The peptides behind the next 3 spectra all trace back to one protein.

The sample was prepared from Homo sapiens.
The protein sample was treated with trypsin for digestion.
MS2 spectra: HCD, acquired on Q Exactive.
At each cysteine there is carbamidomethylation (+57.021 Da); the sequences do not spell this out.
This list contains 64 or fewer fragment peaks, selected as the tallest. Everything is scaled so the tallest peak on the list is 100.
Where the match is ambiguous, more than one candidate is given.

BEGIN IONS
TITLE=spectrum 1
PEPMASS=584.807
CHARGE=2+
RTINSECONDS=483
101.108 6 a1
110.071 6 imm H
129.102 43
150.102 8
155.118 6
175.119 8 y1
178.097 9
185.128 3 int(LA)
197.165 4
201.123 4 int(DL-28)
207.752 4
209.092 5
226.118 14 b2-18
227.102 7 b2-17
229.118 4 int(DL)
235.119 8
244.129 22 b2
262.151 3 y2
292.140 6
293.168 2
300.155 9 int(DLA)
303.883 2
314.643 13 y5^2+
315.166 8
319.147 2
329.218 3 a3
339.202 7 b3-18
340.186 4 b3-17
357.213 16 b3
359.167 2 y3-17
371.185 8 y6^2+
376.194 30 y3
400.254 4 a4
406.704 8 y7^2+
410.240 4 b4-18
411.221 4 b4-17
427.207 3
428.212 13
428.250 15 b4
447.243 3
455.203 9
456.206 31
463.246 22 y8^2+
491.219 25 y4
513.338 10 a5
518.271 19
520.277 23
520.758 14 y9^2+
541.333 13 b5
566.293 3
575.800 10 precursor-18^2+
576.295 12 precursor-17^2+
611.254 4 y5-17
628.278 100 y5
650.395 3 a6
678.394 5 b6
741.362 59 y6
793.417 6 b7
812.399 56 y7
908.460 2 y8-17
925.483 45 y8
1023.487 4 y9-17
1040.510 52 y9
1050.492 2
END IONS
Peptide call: KDLAIHDNSR (confidence 99%)

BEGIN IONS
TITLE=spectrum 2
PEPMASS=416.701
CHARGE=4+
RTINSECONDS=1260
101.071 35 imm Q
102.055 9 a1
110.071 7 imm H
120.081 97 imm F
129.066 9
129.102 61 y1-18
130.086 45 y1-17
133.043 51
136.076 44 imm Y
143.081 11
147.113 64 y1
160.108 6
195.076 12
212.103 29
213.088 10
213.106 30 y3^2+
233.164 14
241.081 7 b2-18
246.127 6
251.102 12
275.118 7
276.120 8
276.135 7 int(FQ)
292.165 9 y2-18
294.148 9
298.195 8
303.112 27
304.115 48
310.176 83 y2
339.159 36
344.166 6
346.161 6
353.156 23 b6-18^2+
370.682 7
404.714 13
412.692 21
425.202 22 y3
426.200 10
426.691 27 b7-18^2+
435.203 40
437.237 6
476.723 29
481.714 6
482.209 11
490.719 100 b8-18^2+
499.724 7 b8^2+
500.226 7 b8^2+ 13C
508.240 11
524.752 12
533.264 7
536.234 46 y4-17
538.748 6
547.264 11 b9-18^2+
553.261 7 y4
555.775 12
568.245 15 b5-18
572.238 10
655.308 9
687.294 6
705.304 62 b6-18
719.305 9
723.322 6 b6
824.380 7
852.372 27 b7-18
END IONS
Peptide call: EEGNRHFQLQDYK (confidence 99%)

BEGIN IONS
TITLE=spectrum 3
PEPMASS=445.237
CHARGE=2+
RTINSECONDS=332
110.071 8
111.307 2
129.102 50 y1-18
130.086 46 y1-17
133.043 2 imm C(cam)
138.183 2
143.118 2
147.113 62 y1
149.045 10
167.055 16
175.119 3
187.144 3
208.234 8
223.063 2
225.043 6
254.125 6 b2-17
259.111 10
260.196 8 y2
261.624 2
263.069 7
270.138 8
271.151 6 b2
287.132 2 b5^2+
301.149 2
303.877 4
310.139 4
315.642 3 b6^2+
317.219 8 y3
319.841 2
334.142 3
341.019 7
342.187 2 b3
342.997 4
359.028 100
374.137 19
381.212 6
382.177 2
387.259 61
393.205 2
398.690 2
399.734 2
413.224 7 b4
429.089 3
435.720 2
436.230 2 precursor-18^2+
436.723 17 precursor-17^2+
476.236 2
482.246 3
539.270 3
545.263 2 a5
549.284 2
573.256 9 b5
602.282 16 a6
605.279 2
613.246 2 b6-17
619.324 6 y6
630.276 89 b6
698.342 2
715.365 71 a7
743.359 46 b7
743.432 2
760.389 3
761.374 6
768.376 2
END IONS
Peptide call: NRAACGLK (confidence 99%)

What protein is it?
Protein unc-45 homolog B (UNC45B, Q8IWX7).

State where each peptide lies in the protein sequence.
EEGNRHFQLQDYK (11-23), NRAACGLK (48-55), KDLAIHDNSR (310-319).

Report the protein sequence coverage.
They cover 3% of the protein, 31 of its 931 residues.